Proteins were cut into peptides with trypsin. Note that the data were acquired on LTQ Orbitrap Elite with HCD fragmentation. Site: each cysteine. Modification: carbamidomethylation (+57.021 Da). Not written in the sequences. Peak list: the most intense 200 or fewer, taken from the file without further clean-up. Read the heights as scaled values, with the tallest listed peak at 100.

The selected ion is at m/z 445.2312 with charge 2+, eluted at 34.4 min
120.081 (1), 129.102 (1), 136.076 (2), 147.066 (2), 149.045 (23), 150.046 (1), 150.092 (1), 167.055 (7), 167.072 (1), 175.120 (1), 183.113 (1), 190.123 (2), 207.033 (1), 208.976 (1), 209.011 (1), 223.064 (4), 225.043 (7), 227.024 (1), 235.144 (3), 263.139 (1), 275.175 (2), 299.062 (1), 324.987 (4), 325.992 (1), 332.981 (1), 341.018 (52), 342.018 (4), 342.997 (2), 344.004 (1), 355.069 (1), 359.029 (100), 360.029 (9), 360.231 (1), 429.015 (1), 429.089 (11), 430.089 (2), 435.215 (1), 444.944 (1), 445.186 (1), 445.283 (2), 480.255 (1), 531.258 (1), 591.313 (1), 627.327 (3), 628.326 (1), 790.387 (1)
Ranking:
1. VYFASFR: 0.60
Precursor neutral mass: 888.448 Da
Ions assigned:
a2 235.144
y5 627.327
Y immonium 136.076
F immonium 120.081
y4 480.255
y6 790.387
y5 13C 628.326
b2 263.139
y1 175.120